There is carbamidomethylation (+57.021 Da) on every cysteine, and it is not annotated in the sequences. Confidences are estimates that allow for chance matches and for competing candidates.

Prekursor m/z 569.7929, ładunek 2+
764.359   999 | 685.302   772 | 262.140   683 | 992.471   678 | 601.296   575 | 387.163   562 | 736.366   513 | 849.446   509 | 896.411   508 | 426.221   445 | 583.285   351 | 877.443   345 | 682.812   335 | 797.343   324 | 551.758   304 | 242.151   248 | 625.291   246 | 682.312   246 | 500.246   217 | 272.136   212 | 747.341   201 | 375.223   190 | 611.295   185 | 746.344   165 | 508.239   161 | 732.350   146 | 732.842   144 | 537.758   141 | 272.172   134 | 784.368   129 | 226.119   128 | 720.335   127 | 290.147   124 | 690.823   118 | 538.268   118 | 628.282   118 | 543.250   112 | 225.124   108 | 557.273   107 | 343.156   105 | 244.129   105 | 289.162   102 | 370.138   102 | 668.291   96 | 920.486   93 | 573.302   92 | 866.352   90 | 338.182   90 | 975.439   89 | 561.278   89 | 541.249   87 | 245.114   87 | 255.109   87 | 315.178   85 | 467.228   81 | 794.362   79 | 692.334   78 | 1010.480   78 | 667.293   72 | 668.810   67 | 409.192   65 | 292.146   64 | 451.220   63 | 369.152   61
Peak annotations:
244.129  y2-H2O+
245.114  y2-NH3+
255.109  b2-NH3+
262.140  y2+
272.136  b2+
292.146  b5-H2O++
369.152  b3-H2O+
370.138  b3-NH3+
375.223  y3+
387.163  b3+
500.246  b4+
561.278  parent-NH3++
573.302  a5+
583.285  b5-H2O+
601.296  b5+
736.366  a6+
746.344  b6-H2O+
764.359  b6+
849.446  a7+
877.443  b7+
975.439  b8-NH3+
992.471  b8+
Best match: RDDLTYLDK, 99%
Modifications: none
Formula: C49H79N13O18
Precursor error: +4.1 ppm
Share of listed intensity explained: 49%
Bond coverage: 7 of 8
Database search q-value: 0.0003
Precursor neutral mass: 1137.571 Da
Stretches of unproven order: R1-D2

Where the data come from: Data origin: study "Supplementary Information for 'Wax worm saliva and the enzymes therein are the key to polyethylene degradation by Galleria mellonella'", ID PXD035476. The sample analysed here came from Galleria mellonella. Recorded for this sample: material: saliva; time: larva; medium: beeswax. The peptides result from digestion with trypsin. Data were collected on Q Exactive HF.